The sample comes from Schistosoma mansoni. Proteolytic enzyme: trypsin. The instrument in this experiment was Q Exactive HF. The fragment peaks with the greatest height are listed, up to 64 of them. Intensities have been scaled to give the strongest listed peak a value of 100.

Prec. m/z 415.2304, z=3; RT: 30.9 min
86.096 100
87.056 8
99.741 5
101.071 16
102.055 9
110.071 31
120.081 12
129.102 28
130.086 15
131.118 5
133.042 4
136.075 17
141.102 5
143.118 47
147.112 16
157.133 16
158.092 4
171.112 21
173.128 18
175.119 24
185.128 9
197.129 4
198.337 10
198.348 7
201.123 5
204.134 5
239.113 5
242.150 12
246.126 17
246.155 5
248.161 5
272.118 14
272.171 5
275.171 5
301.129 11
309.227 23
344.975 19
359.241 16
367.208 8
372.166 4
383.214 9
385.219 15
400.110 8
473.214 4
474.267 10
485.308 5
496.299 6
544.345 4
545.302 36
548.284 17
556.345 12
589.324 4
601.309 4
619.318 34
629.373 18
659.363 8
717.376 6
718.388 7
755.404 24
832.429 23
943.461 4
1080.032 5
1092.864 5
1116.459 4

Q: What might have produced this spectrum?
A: VALQNVAYHTK, 0.99

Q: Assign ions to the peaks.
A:
y1 147.112
y2 248.161
y3 385.219
y4 548.284
y5 619.318
y6 718.388
y7 832.429
b2 171.112
y1-H2O 129.102
y1-NH3 130.086
y3-H2O 367.208
y5-H2O 601.309
y8-NH3 943.461
a2 143.118
internal-AL-CO 157.133
internal-AL 185.128
internal-HT 239.113
internal-LQ 242.150
internal-YH 301.129
internal-AYH 372.166
internal-AYHT 473.214
L/I immonium 86.096
N immonium 87.056
Q immonium 101.071
H immonium 110.071
Y immonium 136.075

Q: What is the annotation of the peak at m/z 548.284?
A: At m/z 548.284 the ion is y4, which denotes the last 4 residues (YHTK), charge 1+.

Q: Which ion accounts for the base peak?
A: That peak, m/z 86.096, is L/I immonium: the immonium ion of leucine or isoleucine.